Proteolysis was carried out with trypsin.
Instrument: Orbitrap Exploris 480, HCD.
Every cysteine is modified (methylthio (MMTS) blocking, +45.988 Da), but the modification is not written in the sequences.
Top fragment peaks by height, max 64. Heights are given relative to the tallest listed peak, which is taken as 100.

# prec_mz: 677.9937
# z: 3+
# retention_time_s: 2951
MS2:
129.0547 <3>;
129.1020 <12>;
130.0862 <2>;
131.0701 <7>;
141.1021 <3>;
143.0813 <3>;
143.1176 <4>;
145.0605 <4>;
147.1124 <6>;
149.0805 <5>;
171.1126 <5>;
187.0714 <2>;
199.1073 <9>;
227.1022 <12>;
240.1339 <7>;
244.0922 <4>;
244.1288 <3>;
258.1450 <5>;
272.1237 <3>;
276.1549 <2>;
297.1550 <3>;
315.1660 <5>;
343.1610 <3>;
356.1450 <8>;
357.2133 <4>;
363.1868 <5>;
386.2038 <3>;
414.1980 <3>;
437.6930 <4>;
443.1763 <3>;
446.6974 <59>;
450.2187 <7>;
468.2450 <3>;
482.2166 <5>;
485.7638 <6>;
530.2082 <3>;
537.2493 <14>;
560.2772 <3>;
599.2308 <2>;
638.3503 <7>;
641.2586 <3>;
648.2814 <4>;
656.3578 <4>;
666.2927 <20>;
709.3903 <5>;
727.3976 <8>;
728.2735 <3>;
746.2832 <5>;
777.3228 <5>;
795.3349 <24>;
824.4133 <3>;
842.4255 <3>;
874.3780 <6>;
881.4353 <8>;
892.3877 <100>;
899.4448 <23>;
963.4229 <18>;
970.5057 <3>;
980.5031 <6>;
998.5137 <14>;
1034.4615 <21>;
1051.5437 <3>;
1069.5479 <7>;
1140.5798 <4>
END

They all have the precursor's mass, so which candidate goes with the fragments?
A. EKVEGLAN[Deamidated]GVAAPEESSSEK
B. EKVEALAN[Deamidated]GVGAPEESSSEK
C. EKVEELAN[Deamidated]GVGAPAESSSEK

Best fit: A

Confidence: 99%
Peaks accounted for: {"892.39": "y8", "446.70": "y8²⁺", "795.33": "y7", "899.44": "b9", "1034.46": "y10", "666.29": "y6", "963.42": "y9", "537.25": "y5", "998.51": "b10", "227.10": "internal PE", "129.10": "y1-H2O", "199.11": "internal PE-CO", "881.44": "b9-H2O", "727.40": "b7", "356.15": "internal PEE", "240.13": "b2-H2O", "638.35": "b6-H2O", "450.22": "y4", "1069.55": "b11", "147.11": "y1", "980.50": "b10-H2O", "874.38": "y8-H2O", "709.39": "b7-H2O", "363.19": "y3", "482.22": "y9²⁺", "777.32": "y7-H2O", "258.15": "b2", "171.11": "internal GL", "656.36": "b6", "437.69": "y8-H2O²⁺", "1140.58": "b12", "648.28": "y6-H2O", "143.12": "internal GL-CO", "244.09": "internal AN[Deamidated]G", "357.21": "b3", "343.16": "internal AN[Deamidated]GV", "530.21": "internal PEESS", "468.25": "b4-H2O", "842.43": "b8", "443.18": "internal PEES", "143.08": "internal AA", "1051.54": "b11-H2O", "824.41": "b8-H2O", "272.12": "internal N[Deamidated]GV", "276.15": "y2", "187.07": "internal EG", "130.09": "y1-NH3"}